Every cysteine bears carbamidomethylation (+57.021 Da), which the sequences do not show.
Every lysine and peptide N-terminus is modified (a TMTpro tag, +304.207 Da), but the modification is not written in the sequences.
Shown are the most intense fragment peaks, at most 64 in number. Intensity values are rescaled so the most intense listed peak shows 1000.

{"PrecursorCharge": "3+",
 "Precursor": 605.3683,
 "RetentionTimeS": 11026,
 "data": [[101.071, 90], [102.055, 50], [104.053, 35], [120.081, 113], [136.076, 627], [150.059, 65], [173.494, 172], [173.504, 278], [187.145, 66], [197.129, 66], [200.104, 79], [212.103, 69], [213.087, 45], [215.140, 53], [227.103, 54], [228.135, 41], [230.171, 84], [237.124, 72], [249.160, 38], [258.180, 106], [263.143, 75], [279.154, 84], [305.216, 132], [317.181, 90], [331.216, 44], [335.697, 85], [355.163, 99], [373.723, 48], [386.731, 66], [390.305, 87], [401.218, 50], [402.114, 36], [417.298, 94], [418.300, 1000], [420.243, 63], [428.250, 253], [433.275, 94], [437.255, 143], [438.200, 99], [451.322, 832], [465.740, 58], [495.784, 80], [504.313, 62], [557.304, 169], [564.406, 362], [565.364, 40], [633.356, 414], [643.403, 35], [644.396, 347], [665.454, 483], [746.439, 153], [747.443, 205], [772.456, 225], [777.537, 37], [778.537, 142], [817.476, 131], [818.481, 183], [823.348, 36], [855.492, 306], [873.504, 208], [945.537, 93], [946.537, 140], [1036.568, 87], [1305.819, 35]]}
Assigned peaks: [(451.322, "y1"), (564.406, "y2"), (665.454, "y3"), (778.537, "y4"), (418.300, "b1"), (644.396, "b3"), (772.456, "b4"), (873.504, "b5"), (1036.568, "b6"), (855.492, "b5-H2O"), (390.305, "a1"), (187.145, "int(IT-CO)"), (197.129, "int(IT-H2O)"), (215.140, "int(IT)"), (227.103, "int(PE)"), (355.163, "int(PEQ)"), (101.071, "imm(Q)"), (102.055, "imm(E)"), (136.076, "imm(Y)"), (305.216, "cleaved tag")]
Putative peptide: IPEQTYITLK (prob. 0.99)
Elemental formula: C72[13C]14H142N14[15N]4O23 | Theoretical neutral mass: 1813.0846 Da | Error: -0.9 ppm | Intensity explained: 55% | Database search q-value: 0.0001 | From protein: Centrosomal protein of 170 kDa (Cep170, Q6A065) | Protein positions: 73-82 | Measured neutral mass: 1813.083 Da | Residues the ladder does not order: P2-E3

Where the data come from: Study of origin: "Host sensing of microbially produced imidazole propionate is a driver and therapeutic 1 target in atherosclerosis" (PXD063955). Organism: Mus musculus. Enzymatic digestion was performed using trypsin. Acquisition details: instrument Orbitrap Fusion, fragmentation HCD.